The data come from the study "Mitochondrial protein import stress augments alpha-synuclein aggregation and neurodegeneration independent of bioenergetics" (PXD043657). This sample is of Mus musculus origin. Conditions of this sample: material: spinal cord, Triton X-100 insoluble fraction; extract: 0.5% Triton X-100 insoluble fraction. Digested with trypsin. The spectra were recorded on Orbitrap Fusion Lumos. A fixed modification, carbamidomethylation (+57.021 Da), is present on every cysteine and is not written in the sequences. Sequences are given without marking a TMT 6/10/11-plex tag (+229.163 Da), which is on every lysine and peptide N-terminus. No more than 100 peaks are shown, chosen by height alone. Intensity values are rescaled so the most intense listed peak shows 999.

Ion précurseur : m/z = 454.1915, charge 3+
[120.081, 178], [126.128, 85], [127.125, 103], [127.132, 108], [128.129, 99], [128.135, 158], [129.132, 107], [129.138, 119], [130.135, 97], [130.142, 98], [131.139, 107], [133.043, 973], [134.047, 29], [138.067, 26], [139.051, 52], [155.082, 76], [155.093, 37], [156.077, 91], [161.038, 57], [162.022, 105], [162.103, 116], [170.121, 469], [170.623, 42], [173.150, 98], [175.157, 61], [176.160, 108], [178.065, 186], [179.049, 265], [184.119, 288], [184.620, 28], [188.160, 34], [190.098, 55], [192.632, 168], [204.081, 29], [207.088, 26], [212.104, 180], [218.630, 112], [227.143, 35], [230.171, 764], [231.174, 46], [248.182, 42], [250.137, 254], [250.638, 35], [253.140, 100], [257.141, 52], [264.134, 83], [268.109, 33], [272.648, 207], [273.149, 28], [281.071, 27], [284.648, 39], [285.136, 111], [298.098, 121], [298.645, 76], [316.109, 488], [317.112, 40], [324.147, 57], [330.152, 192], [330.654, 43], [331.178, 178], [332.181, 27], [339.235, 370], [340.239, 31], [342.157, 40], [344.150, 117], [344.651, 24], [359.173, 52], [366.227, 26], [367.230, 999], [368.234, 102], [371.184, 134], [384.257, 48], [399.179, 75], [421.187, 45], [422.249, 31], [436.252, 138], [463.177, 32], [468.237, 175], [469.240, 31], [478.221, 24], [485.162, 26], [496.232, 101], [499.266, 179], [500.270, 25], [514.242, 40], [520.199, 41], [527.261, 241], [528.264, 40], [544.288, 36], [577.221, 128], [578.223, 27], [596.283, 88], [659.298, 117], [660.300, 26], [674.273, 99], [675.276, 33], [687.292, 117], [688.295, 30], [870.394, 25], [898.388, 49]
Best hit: HCCPGGFHC (prob. 0.99)
Modified residues: only the fixed ones
Calculated monoisotopic mass: 1359.5474 Da
Explained intensity: 65%
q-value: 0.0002
Species: Mus musculus
Measured neutral mass: 1359.553 Da
Order not fixed by the main ion series: none
Fragment annotation: b(1) (367.230); C(cam) immonium (133.043); tag ion (230.171); y(2) (316.109); a(1) (339.235); b(1)++ (184.119); y(1) (179.049); b(2) (527.261); internal PGG (212.104); a(2) (499.266); F immonium (120.081); reporter ion (128.135); y(5) (577.221); y(2)-H2O (298.098); reporter ion (129.138); b(3)++ (344.150); a(3) (659.298); b(3) (687.292); reporter ion (127.132); reporter ion (129.132); reporter ion (131.139); reporter ion (127.125); b(1) 13C (368.234); internal PGGFH (496.232); y(6) (674.273); reporter ion (128.129); reporter ion (130.142); reporter ion (130.135); reporter ion (126.128); b(2)++ (264.134); internal GGFH (399.179); y(1)-H2O (161.038); internal PGGF (359.173); b(6) (898.388); tag ion 13C (231.174); b(5)++ (421.187); y(4) (520.199); y(2) 13C (317.112); internal GFH (342.157); b(2) 13C (528.264); y(6) 13C (675.276); y(3) (463.177); a(1) 13C (340.239); b(3) 13C (688.295); C(cam) immonium 13C (134.047); b(1)++ 13C (184.620); y(5) 13C (578.223); a(3) 13C (660.300); a(6) (870.394); a(2) 13C (500.270); b(3)++ 13C (344.651)